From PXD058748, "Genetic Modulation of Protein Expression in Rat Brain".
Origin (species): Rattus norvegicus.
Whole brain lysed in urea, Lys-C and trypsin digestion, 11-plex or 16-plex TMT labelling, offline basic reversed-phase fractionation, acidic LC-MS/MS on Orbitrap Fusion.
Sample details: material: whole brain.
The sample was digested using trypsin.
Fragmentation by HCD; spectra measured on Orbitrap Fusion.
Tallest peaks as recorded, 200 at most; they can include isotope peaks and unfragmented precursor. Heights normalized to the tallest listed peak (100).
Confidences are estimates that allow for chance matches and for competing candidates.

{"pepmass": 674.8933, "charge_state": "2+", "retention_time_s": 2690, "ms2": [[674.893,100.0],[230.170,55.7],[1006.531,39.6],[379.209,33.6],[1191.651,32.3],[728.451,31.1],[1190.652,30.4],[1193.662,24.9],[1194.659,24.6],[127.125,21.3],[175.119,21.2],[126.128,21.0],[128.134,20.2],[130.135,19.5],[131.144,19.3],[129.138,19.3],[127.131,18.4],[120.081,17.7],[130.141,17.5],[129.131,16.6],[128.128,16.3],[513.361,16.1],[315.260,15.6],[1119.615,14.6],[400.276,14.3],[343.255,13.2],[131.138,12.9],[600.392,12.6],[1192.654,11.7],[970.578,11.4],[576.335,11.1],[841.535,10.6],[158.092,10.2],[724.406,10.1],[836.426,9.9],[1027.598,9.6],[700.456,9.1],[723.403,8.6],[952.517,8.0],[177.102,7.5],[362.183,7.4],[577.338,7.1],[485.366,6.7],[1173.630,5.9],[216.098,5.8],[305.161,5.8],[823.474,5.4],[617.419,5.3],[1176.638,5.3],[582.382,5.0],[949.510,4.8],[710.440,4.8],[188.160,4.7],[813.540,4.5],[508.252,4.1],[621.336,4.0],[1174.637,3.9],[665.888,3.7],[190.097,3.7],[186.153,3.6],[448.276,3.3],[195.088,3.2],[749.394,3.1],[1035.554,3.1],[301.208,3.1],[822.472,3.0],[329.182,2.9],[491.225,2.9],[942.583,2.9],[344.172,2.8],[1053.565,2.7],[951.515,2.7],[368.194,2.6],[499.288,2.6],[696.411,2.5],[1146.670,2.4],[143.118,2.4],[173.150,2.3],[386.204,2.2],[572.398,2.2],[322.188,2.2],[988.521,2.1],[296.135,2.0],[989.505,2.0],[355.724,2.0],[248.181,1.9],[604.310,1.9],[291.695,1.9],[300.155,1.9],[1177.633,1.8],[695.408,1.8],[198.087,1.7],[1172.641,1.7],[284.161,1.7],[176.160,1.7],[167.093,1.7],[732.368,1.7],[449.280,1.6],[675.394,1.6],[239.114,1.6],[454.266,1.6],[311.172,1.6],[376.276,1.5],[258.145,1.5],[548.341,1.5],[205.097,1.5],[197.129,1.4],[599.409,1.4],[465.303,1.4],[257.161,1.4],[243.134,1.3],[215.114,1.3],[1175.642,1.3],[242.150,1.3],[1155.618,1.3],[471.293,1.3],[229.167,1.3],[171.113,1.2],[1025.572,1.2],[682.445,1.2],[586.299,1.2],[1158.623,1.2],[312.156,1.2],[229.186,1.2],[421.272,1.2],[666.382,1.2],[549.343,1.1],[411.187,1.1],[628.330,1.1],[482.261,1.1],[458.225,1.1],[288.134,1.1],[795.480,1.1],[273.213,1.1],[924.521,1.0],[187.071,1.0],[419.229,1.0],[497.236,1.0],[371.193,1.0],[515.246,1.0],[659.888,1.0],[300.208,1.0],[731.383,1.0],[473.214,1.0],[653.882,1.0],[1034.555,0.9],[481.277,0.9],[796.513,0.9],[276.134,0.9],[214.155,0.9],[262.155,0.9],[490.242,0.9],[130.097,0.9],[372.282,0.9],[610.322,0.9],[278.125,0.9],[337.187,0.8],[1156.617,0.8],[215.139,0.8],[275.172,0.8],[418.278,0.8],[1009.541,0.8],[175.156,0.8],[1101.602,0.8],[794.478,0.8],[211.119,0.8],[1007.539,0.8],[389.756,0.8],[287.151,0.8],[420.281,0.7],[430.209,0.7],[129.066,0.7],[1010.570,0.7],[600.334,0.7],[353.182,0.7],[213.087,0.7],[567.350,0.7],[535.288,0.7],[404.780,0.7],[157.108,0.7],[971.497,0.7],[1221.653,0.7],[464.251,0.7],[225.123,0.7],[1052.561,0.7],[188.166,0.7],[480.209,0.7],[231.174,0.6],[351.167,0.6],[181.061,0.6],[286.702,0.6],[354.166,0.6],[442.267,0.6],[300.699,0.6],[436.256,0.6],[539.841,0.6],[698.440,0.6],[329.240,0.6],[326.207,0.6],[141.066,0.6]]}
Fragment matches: 175.119 [y(1)] | 322.188 [y(2)] | 379.209 [y(3)] | 508.252 [y(4)] | 621.336 [y(5)] | 311.172 [y(5)²⁺] | 749.394 [y(6)] | 836.426 [y(7)] | 949.510 [y(8)] | 1006.531 [y(9)] | 343.255 [b(1)] | 400.276 [b(2)] | 513.361 [b(3)] | 600.392 [b(4)] | 728.451 [b(5)] | 841.535 [b(6)] | 970.578 [b(7)] | 1027.598 [b(8)] | 157.108 [y(1)-H2O] | 158.092 [y(1)-NH3] | 305.161 [y(2)-NH3] | 362.183 [y(3)-NH3] | 490.242 [y(4)-H2O] | 491.225 [y(4)-NH3] | 604.310 [y(5)-NH3] | 731.383 [y(6)-H2O] | 732.368 [y(6)-NH3] | 988.521 [y(9)-H2O] | 989.505 [y(9)-NH3] | 582.382 [b(4)-H2O] | 710.440 [b(5)-H2O] | 1010.570 [b(8)-NH3] | 315.260 [a(1)] | 372.282 [a(2)] | 485.366 [a(3)] | 572.398 [a(4)] | 700.456 [a(5)] | 813.540 [a(6)] | 942.583 [a(7)] | 665.888 [precursor-H2O²⁺] | 674.893 [precursor²⁺] | 143.118 [int GL-CO] | 171.113 [int GL] | 177.102 [int GF-CO] | 187.071 [int EG] | 198.087 [int SQ-H2O] | 205.097 [int GF] | 214.155 [int QL-CO] | 215.139 [int LE-CO] | 216.098 [int SQ] | 225.123 [int LE-H2O] | 242.150 [int QL] | 243.134 [int LE] | 258.145 [int GLS] | 300.155 [int LEG] | 329.182 [int LSQ] | 353.182 [int QLE-H2O] | 371.193 [int QLE] | 386.204 [int GLSQ] | 442.267 [int LSQL] | 458.225 [int SQLE] | 120.081 [Imm-F] | 230.170 [whole tag] | 126.128 [reporter ion] | 127.125 [reporter ion] | 127.131 [reporter ion] | 128.128 [reporter ion] | 128.134 [reporter ion] | 129.131 [reporter ion] | 129.138 [reporter ion] | 130.135 [reporter ion] | 130.141 [reporter ion] | 131.138 [reporter ion] | 131.144 [reporter ion] | 231.174 [whole tag+i] | 675.394 [precursor²⁺+i] | 1007.539 [y(9)+i]
Rank 1: (+229.16)-IGLSQLEGFR
Est. probability: 0.99
Modifications: a TMT 6/10/11-plex tag on the N-terminus
Precursor mass error: +0.5 ppm
Explained intensity: 68%
Backbone bonds with an ion: 9 of 9
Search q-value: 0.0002
Protein match: Diacylglycerol lipase-alpha (Dagla, Q5YLM1)
Organism: Rattus norvegicus
Neutral mass: 1347.772 Da